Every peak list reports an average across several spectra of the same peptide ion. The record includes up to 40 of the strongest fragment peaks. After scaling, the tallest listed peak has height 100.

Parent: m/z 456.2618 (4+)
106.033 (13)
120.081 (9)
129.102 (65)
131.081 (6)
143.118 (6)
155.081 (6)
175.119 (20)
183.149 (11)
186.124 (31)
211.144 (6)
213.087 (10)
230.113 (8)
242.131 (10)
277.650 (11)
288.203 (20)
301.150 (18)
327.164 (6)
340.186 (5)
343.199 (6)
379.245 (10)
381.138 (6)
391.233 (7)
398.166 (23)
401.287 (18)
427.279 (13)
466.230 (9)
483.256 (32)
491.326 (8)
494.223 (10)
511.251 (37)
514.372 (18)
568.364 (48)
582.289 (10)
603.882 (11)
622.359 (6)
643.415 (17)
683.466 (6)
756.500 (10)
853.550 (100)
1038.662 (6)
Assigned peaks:
mz,ion
175.119,y1 +R
288.203,y2 +L
401.287,y3 +L
514.372,y4 +L
643.415,y5 +E
756.500,y6 +L
853.550,y7 +P
427.279,y7²⁺
491.326,y8²⁺ +K
1038.662,y9 +G
568.364,y10²⁺ +P
379.245,y10³⁺
603.882,y11²⁺ +A
230.113,a2
155.081,int PG
183.149,int PL-CO
186.124,int GK
211.144,int PL
340.186,int PLE
622.359,int PGKPLE
Suggested sequence: (cam)-AEMNIAPGKPLELLLR - 75%; or AEM(cam)NIAPGKPLELLLR - 25%
The doubt is over which residue is modified.
Source protein: Valine--tRNA ligase (valS, P07118)
Protein's organism: Escherichia coli

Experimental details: The sample analysed here came from Escherichia coli. How were the ions fragmented? By HCD.